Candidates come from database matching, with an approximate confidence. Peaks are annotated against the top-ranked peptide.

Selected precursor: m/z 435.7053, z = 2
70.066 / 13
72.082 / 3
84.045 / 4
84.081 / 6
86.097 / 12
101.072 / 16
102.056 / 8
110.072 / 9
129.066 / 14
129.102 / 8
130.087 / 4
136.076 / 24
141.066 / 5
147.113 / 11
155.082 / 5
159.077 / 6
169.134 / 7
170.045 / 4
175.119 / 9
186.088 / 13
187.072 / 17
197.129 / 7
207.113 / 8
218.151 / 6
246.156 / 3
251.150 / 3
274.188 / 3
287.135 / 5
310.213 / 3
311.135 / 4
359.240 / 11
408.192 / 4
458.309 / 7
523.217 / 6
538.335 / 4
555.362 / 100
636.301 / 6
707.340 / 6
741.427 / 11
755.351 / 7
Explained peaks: [(84.081, "immonium K-NH3"), (86.097, "immonium L/I"), (129.102, "y1-H2O"), (130.087, "y1-NH3"), (136.076, "immonium Y"), (147.113, "y1"), (207.113, "a2"), (408.192, "y3"), (523.217, "y4"), (636.301, "y5"), (707.340, "y6")]
Sequence: YAIDC[Carbamidomethyl]TK, 0.99
Mods: carbamidomethylation on C5 | Molecular formula: C37H59N9O13S | Error: +0.9 ppm | Explained intensity: 23% | Observed mass: 869.396 Da | Residues the ladder does not order: C5-T6
Looks chimeric with: GAGEPVIAR, charge 2, m/z 435.25; its peaks: b2 129.066, y1 175.119, b3 186.088, y2 246.156, y3 359.240, y4 458.309, y5 555.362, y7 741.427

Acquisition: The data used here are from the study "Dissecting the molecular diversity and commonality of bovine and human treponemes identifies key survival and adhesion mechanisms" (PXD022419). Experimental condition: organism: Treponema phagedenis; material: cell pellet. Peptides were generated by digestion with trypsin. The peptides were measured on Q Exactive.